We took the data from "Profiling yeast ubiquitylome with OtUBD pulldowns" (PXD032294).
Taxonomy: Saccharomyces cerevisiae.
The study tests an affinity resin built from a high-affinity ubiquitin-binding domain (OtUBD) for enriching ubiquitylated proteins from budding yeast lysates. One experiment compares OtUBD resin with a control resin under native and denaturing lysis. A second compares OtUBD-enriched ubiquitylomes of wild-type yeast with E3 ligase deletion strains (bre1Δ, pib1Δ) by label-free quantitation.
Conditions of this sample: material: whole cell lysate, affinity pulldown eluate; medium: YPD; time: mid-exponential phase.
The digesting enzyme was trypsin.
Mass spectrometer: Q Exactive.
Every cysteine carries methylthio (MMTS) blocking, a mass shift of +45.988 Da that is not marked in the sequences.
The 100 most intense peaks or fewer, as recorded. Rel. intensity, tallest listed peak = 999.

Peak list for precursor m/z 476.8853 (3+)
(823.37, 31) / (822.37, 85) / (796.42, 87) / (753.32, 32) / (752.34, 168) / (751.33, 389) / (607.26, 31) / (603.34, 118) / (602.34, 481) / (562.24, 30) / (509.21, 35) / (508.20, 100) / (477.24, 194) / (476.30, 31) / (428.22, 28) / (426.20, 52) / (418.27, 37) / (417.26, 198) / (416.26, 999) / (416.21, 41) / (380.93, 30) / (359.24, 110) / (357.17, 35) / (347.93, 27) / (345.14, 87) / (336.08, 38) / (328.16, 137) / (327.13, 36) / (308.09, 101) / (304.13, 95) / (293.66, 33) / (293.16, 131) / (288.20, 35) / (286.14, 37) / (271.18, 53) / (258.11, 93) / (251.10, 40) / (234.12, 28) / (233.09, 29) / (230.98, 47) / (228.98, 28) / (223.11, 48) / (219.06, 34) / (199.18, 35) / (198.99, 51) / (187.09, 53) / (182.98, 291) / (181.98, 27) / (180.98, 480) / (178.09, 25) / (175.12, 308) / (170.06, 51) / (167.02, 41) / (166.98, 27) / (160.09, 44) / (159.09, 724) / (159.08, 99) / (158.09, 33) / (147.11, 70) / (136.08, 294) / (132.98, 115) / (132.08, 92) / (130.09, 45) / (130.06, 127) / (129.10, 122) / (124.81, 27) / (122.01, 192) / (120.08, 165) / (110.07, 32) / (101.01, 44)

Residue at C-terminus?
The residue is arginine (R).

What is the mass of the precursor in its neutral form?
1427.634 Da, the result of (m/z minus 1.00728) times 3.

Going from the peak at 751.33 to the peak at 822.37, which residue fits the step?
For a gap of 71.04, the match is alanine (A), with residue mass 71.04.

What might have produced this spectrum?
YSAADVACWGALR
Probability: 99%
Alternative assignments: none

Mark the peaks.
Imm-Y at 136.08, y1-NH3 at 158.09, internal SA at 159.08, Imm-W at 159.09, Imm-W M+1 at 160.09, y1 at 175.12, a2 at 223.11, b2-H2O at 233.09, b2 at 251.10, internal AAD at 258.11, y2-NH3 at 271.18, internal ADV at 286.14, y2 at 288.20, y5-NH3(2+) at 293.16, y5-NH3(2+) M+1 at 293.66, b3-H2O at 304.13, internal CW-CO at 308.09, internal CW at 336.08, internal SAAD at 345.14, internal AADV at 357.17, y3 at 359.24, y4 at 416.26, y4 M+1 at 417.26, y4 M+2 at 418.27, b5 at 508.20, b5 M+1 at 509.21, y5 at 602.34, y5 M+1 at 603.34, b6 at 607.26, y6 at 751.33, y6 M+1 at 752.34, y7 at 822.37, y7 M+1 at 823.37

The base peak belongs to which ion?
Identity of m/z 416.26: y4 - the last 4 residues (GALR), charge 1+.